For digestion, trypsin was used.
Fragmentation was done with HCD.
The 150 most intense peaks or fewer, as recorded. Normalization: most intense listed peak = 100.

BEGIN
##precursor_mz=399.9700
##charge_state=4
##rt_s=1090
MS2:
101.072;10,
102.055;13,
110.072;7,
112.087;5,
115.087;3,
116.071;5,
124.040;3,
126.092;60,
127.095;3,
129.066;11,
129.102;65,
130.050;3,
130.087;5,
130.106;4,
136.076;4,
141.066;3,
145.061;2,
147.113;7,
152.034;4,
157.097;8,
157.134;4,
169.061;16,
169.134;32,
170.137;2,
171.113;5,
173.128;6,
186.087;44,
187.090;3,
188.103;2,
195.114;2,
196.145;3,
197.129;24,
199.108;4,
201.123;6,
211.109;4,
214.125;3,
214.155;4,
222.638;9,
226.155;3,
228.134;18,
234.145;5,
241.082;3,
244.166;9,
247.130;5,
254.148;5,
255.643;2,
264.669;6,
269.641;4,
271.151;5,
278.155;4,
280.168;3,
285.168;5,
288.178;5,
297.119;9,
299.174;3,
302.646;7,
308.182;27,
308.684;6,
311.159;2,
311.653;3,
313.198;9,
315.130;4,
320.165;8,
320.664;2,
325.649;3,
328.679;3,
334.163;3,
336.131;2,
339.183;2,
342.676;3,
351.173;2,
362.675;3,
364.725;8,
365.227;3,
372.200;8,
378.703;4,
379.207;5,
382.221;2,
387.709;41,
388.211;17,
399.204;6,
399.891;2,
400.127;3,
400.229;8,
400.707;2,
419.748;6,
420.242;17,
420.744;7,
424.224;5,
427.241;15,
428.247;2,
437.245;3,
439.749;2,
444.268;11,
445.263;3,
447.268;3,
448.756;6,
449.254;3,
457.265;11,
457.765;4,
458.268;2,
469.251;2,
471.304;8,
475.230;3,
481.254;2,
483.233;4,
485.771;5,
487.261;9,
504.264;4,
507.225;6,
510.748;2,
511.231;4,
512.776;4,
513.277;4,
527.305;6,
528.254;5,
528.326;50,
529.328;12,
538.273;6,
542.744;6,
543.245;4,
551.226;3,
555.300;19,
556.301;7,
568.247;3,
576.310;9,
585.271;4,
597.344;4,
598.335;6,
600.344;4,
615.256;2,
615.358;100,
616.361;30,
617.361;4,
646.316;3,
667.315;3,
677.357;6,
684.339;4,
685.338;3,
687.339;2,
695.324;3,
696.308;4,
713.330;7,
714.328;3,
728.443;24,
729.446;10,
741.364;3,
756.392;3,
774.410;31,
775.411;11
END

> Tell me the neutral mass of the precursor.
1595.851 Da = 4 × (m/z − 1.00728).

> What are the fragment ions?
147.113 is y1 +K | 244.166 is y2 +P | 471.304 is y4 +AR | 528.326 is y5 +G | 264.669 is y5 2+ | 615.358 is y6 +S | 308.182 is y6 2+ | 728.443 is y7 +I | 364.725 is y7 2+ | 457.265 is y9 2+ +GQ | 157.097 is b2 +GV | 313.198 is b3 +R | 427.241 is b4 +N | 214.125 is b4 2+ | 555.300 is b5 +Q | 278.155 is b5 2+ | 684.339 is b6 +E | 342.676 is b6 2+ | 741.364 is b7 +G | 677.357 is b13 2+ | 130.087 is y1-NH3 | 226.155 is y2-H2O | 597.344 is y6-H2O | 598.335 is y6-NH3 | 299.174 is y6-H2O 2+ | 419.748 is y8-H2O 2+ | 420.242 is y8-NH3 2+ | 448.756 is y9-NH3 2+ | 512.776 is y10-H2O 2+ | 538.273 is b5-NH3 | 269.641 is b5-NH3 2+ | 667.315 is b6-NH3 | 334.163 is b6-NH3 2+ | 362.675 is b7-NH3 2+ | 129.102 is a2 | 527.305 is a5 | 129.066 is int(GA) | 145.061 is int(SG) | 173.128 is int(IS-CO) | 186.087 is int(GQ) | 201.123 is int(IS) | 271.151 is int(RN) | 285.168 is int(GAR) | 297.119 is int(QEG-H2O) | 315.130 is int(QEG) | 372.200 is int(SGAR) | 382.221 is int(GARP) | 528.254 is int(RNQE) | 101.072 is imm. Q | 102.055 is imm. E | 112.087 is imm. R-NH3 | 130.106 is a2 isotope | 187.090 is int(GQ) isotope | 308.684 is y6 2+ isotope | 365.227 is y7 2+ isotope | 420.744 is y8-NH3 2+ isotope | 428.247 is b4 isotope | 449.254 is y9-NH3 2+ isotope | 457.765 is y9 2+ isotope | 458.268 is y9 2+ 2nd isotope | 513.277 is y10-H2O 2+ isotope | 529.328 is y5 isotope | 556.301 is b5 isotope | 616.361 is y6 isotope | 617.361 is y6 2nd isotope | 685.338 is b6 isotope | 729.446 is y7 isotope

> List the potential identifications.
1. GVRNQEGQISGARPK - 99%

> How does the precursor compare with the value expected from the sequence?
Calc. m/z 399.9696, error +1.1 ppm.

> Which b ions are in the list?
b2, b3, b4, b5, b6, b7 and b13.

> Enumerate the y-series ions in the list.
y1, y2, y4, y5, y6, y7 and y9.

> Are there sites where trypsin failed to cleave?
1 in total, after R3.